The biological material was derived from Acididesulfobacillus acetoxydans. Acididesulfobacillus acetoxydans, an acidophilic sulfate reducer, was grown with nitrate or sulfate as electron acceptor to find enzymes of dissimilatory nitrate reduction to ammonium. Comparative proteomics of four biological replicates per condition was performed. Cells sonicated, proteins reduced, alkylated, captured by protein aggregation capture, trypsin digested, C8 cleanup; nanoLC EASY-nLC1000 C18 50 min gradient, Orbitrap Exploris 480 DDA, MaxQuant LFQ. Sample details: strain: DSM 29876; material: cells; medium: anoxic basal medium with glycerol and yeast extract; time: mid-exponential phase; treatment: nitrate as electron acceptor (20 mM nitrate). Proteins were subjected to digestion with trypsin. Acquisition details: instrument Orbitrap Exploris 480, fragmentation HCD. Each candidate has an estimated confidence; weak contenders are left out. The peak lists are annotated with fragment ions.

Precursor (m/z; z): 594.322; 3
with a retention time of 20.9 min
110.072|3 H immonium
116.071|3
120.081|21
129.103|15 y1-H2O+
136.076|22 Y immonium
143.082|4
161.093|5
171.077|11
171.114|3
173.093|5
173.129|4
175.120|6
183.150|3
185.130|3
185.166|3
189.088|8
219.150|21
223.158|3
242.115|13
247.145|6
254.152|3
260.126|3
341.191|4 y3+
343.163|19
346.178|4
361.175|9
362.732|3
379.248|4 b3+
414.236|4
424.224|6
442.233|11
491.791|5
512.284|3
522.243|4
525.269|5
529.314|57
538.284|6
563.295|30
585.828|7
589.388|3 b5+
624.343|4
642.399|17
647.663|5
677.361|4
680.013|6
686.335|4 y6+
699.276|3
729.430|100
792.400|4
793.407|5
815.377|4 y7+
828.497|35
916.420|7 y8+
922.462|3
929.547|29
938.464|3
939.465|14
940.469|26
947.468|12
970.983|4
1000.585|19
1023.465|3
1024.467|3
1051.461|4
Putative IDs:
1. KHIPIYLTEDMVGHK 90%
PTMs: none; Elemental formula: C81H129N21O22S; Explained intensity: 10%; Bond coverage: 6 of 14; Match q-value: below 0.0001; Taxon: Acididesulfobacillus acetoxydans; Residues the ladder does not order: K1-I3, P4-I5, Y6-L7, D10-V12, G13-K15
Another precursor seems to contribute: STATVSLPLSGR (2+), giving y1+ 175.120, b2+ 189.088, b3+ 260.126, b4+ 361.175, y5+ 529.314, y6+ 642.399, y7+ 729.430, y8+ 828.497, y9+ 929.547, y10+ 1000.585